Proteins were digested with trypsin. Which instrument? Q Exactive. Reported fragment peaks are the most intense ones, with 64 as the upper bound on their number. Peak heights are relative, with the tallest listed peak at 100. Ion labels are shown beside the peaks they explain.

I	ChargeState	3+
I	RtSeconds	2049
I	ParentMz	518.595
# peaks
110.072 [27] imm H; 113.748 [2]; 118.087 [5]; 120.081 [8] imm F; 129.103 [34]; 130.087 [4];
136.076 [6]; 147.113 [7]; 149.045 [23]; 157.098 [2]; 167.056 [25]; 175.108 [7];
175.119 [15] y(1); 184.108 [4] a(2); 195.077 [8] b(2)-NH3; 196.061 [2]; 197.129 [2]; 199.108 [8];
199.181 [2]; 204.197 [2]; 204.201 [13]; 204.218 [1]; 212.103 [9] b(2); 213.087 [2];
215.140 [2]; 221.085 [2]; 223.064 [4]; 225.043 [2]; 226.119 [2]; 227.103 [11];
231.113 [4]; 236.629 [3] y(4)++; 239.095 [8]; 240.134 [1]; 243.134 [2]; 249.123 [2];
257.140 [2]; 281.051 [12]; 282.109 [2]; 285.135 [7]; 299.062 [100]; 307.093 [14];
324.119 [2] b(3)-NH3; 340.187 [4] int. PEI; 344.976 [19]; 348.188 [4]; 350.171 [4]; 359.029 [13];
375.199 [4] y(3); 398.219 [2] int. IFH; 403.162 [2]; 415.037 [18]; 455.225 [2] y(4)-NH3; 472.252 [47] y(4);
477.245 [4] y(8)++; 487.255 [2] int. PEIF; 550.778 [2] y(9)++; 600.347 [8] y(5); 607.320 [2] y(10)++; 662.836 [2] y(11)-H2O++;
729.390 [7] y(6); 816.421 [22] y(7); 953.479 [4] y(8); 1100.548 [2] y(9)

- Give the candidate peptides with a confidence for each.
  NPEIFHSEKPAER
Match confidence: very strong, 99%

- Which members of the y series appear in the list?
  y1, y3, y4, y5, y6, y7, y8, y9 and y10.

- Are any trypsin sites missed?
  No site was missed.

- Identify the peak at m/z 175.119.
  m/z: 175.119 | Ion: y(1) | Description: the last residue (R), charge 1+

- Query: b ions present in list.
  b2.